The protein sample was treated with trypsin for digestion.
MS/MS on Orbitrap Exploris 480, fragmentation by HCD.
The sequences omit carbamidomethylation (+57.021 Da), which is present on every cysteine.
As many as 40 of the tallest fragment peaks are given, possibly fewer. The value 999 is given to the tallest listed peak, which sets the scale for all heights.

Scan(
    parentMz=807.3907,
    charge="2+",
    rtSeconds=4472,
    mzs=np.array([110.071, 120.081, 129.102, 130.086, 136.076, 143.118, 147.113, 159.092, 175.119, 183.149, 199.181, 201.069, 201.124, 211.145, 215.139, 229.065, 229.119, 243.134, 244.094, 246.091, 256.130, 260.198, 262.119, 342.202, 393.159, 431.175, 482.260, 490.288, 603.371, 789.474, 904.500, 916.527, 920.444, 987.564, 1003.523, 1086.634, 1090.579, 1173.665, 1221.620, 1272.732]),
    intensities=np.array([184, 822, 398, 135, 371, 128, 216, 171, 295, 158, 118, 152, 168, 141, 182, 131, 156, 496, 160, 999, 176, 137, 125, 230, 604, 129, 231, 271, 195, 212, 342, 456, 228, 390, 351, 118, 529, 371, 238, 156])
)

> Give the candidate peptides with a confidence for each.
MNFMWDSVITELK - high, 99%

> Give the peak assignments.
  120.081 imm(F)
  129.102 y1-H2O
  130.086 y1-NH3
  147.113 y1
  159.092 imm(W)
  215.139 int(IT)
  229.065 b2-NH3
  246.091 b2
  260.198 y2
  262.119 int(NF)
  393.159 b3
  490.288 y4
  603.371 y5
  789.474 y7
  904.500 y8
  1090.579 y9
  1221.620 y10
Probable second peptide in the scan: IEVVSVAPLFAEAIR, 2+, precursor 807.47. Ions: y1 175.119, b2 243.134, b3 342.202, y8 916.527, y9 987.564, y10 1086.634, y11 1173.665, y12 1272.732